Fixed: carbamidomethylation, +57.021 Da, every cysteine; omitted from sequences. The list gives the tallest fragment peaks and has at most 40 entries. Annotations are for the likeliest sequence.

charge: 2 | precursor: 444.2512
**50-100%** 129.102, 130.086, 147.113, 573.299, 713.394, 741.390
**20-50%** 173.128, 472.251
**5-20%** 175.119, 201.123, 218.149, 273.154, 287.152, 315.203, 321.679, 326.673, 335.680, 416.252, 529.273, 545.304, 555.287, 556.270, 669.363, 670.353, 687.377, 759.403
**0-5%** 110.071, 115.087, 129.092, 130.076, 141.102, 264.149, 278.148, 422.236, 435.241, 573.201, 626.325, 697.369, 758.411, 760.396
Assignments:
  573.299 b(5)
  713.394 a(7)
  147.113 y(1)
  130.086 y(1)-NH3
  129.102 y(1)-H2O
  741.390 b(7)
  472.251 b(4)
  173.128 a(2)
  335.680 b(6)²⁺
  545.304 a(5)
  416.252 y(4)
  287.152 b(5)²⁺
  315.203 y(3)
  670.353 b(6)
  555.287 b(5)-H2O
  218.149 y(2)
  669.363 y(6)-H2O
  326.673 b(6)-H2O²⁺
  201.123 b(2)
  556.270 b(5)-NH3
  687.377 y(6)
  435.241 parent-H2O²⁺
  278.148 b(5)-H2O²⁺
Best candidate: SIRDTPAK 0.99
Formula: C37H66N12O13
Monoisotopic mass: 886.4872 Da
Explained intensity: 88%
Cleavages seen: 5 of 7
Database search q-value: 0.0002
Protein's organism: Homo sapiens
Precursor neutral mass: 886.488 Da
Stretches of unproven order: S1-I2, R3-D4

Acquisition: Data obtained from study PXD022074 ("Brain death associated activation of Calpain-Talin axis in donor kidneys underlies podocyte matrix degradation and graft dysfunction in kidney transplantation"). Biological source: Homo sapiens. Conditions of this sample: run type: fraction series; material: kidney cortex biopsy, pooled; fraction: gel slice 16. Proteins were cut into peptides with trypsin. Instrument for these spectra: Q Exactive HF.